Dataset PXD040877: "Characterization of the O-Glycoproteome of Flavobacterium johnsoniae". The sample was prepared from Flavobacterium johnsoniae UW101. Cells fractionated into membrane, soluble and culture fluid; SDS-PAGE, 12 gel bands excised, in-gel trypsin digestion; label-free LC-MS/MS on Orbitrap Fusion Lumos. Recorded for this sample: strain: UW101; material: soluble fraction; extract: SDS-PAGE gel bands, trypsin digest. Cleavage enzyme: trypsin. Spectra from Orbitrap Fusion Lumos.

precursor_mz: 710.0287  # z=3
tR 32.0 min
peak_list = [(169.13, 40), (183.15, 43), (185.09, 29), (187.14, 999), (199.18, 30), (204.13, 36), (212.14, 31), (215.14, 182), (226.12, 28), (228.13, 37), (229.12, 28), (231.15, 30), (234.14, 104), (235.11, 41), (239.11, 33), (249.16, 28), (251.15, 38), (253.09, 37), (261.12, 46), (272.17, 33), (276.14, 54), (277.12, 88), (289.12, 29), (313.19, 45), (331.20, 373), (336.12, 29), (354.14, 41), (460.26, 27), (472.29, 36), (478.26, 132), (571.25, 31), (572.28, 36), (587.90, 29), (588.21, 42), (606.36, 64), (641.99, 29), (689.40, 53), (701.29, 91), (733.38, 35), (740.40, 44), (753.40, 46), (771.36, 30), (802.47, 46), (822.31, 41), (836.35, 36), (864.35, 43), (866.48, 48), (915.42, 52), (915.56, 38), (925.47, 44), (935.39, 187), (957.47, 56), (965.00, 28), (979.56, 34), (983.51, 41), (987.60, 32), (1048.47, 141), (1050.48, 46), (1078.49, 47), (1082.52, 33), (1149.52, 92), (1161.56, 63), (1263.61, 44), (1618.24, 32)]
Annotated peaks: 234.14 y_2, 331.20 y_3, 478.26 y_4, 606.36 y_5, 753.40 y_6, 866.48 y_7, 979.56 y_8, 733.38 y_12++, 957.47 y_16++, 215.14 b_2, 915.42 b_8, 1078.49 b_9, 1149.52 b_10, 313.19 y_3-H2O, 460.26 y_4-H2O, 689.40 y_6-CH4SO, 915.56 y_8-CH4SO, 925.47 y_16-CH4SO++, 187.14 a_2, 1050.48 a_9, 185.09 int(PS), 235.11 int(YA), 239.11 int(TH), 253.09 int(HD), 261.12 int(LM[Oxidation]), 276.14 int(M[Oxidation]K), 277.12 int(IM[Dioxidation]), 336.12 int(M[Dioxidation]AT), 354.14 int(THD)
Potential peptides:
1) TIIM[Dioxidation]ATHDYALLM[Oxidation]KFPSK: 85%
2) something unlisted: 15%
Formula: C96H154N22O28S2 | Theoretical neutral mass: 2127.0744 Da | Precursor error: -4.8 ppm | Intensity explained: 65% | Cleavages seen: 11 of 17 | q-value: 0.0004 | Protein: Cell division ATP-binding protein FtsE (Fjoh_2245, A5FHQ2) | Species: Flavobacterium johnsoniae | Measured neutral mass: 2127.064 Da